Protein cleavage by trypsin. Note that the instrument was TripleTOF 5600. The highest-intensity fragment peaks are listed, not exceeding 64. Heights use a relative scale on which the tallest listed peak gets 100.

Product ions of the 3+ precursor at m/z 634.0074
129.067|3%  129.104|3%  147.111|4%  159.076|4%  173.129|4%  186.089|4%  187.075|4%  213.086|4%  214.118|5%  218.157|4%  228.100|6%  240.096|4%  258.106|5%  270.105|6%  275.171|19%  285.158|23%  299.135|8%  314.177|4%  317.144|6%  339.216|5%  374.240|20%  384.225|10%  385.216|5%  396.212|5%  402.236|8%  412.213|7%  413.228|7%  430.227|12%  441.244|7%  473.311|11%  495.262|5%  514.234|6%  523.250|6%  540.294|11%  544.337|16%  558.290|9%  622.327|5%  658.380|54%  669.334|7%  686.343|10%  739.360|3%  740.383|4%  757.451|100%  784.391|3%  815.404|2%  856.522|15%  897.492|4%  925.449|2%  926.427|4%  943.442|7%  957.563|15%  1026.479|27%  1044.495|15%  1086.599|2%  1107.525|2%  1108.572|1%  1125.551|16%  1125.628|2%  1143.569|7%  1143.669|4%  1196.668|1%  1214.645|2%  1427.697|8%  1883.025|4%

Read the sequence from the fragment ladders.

The neutral mass of the precursor (m/z 634.0074, 3+) is 1899.000 Da.

Series: y; read from: C-terminus; start: water plus a proton (19.018):
y1 147.111: +128.093 = K
y(n) 275.171: +128.060 = tentatively Q, or A + G, order unknown
y(n) 374.240: +99.069 = V
y(n) 473.311: +99.071 = V
y(n) 544.337: +71.026 = A
y(n) 658.380: +114.043 = N
y(n) 757.451: +99.071 = V
y(n) 856.522: +99.071 = V
y(n) 957.563: +101.041 = T
y(n) 1086.599: +129.036 = E
y(n) 1214.645: +128.046 = tentatively Q, or A + G, order unknown
Subtract the last y ion from the whole peptide (MH+): 685.36 = an open gap

b fragments, read from the N-terminus, starting with one proton (1.007):
b2 159.076: +158.069 = tentatively A + S, or G + T, order unknown
b4 317.144: +158.068 = tentatively A + S, or G + T, order unknown
b5 430.227: +113.083 = L/I
b6 558.290: +128.063 = Q
b7 686.343: +128.053 = Q
b(n) 943.442: +257.099 = tentatively A + W, or C(+57.02) + P, or E + Q, order unknown
b(n) 1044.495: +101.053 = T
b(n) 1143.569: +99.074 = V

Partial sequence: <gap 158.069><gap 158.068>LQQ<gap 128.046>ETVVNAVV<gap 128.060>K. Each L may be isoleucine.

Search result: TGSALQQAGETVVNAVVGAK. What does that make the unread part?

TG accounts for the 158.069 gap (calc. 158.069).
SA accounts for the 158.068 gap (calc. 158.069).
AG accounts for the 128.046 gap (calc. 128.059).
GA accounts for the 128.060 gap (calc. 128.059).
Peptide mass: 1899.006 Da (calculated).

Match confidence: 0.99
Ions assigned: 757.451 y(8); 658.380 y(7); 1026.479 b(11)-H2O; 374.240 y(4); 275.171 y(3); 544.337 y(6); 1125.551 b(12)-H2O; 856.522 y(9); 1044.495 b(11); 957.563 y(10); 430.227 b(5); 473.311 y(5); 686.343 b(7); 384.225 internal VVNA; 558.290 b(6); 1427.697 b(15); 299.135 b(4)-H2O; 441.244 internal ALQQ; 1143.569 b(12); 943.442 b(10); 412.213 b(5)-H2O; 228.100 b(3)-H2O; 317.144 b(4); 214.118 internal VN; 258.106 internal AGE; 926.427 b(10)-NH3; 240.096 internal AGE-H2O; 147.111 y(1); 159.076 b(2); 739.360 b(8)-H2O; 129.067 internal AG; 925.449 b(10)-H2O; 1125.628 y(12)-H2O; 1086.599 y(11); 1214.645 y(13); 1196.668 y(13)-H2O